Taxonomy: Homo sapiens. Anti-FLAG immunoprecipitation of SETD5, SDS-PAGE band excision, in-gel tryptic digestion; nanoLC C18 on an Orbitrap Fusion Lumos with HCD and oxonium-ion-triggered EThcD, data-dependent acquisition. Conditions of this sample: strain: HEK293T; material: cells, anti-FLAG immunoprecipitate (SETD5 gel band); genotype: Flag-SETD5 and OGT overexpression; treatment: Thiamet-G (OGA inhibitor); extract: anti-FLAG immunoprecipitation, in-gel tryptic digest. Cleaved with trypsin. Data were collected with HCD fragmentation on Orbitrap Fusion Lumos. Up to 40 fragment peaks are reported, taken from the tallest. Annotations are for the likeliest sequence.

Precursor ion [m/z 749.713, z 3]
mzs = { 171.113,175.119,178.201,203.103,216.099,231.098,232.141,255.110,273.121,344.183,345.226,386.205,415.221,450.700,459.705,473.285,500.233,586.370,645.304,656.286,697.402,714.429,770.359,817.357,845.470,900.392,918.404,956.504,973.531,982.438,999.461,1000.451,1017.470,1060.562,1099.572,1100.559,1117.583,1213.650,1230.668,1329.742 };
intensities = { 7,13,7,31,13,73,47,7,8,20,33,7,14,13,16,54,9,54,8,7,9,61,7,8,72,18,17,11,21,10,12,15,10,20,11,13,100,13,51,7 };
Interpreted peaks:
175.12,y1
232.14,y2
345.23,y3
473.29,y4
586.37,y5
714.43,y6
845.47,y7
973.53,y8
1060.56,y9
1117.58,y10
1230.67,y11
1329.74,y12
231.10,b2
344.18,b3
415.22,b4
817.36,b7
918.40,b8
1017.47,b9
697.40,y6-NH3
956.50,y8-NH3
1099.57,y10-H2O
1100.56,y10-NH3
1213.65,y11-NH3
900.39,b8-H2O
999.46,b9-H2O
1000.45,b9-NH3
203.10,a2
171.11,int. IG
216.10,int. NT
255.11,int. GSQ-H2O
273.12,int. GSQ
386.21,int. IGSQ
ID: TELAC[+71.0371]NNTVIGSQMQLQLGR (70%)
Measured neutral mass: 2246.117 Da